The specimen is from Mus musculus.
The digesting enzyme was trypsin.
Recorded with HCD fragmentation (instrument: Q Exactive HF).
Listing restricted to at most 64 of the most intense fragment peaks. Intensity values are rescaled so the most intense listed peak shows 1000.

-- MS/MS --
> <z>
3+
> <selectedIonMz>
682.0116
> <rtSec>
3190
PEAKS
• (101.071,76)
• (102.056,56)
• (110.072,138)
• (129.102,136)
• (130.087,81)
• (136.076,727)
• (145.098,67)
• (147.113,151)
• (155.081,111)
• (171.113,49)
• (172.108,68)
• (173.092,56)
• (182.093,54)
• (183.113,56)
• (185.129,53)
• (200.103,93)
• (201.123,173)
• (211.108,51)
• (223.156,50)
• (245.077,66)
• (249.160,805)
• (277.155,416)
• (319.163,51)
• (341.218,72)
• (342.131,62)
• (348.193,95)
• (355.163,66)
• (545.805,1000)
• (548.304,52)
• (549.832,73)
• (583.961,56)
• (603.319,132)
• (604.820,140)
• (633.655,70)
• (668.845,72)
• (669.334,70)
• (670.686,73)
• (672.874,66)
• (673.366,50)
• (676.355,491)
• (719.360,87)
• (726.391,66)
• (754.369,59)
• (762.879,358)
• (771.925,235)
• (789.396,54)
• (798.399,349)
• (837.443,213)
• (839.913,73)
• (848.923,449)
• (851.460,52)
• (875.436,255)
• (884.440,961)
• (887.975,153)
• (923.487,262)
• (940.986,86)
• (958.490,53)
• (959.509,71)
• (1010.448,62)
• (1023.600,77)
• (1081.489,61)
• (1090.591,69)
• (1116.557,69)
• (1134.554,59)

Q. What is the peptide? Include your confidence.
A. YLATASTMDHARHGFLPR
Est. probability: 99%

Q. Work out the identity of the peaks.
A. 545.805 = y9++ | 884.440 = y16++ | 249.160 = a2 | 136.076 = imm. Y | 848.923 = y15++ | 277.155 = b2 | 762.879 = y13++ | 798.399 = y14++ | 875.436 = y16-H2O++ | 110.072 = imm. H | 603.319 = y10++ | 155.081 = int. AT-H2O | 348.193 = b3 | 719.360 = y12++ | 940.986 = y17++ | 839.913 = y15-H2O++ | 668.845 = y11++ | 1090.591 = y9 | 145.098 = int. AT-CO | 754.369 = y13-NH3++ | 173.092 = int. AT | 789.396 = y14-H2O++ | 185.129 = int. LA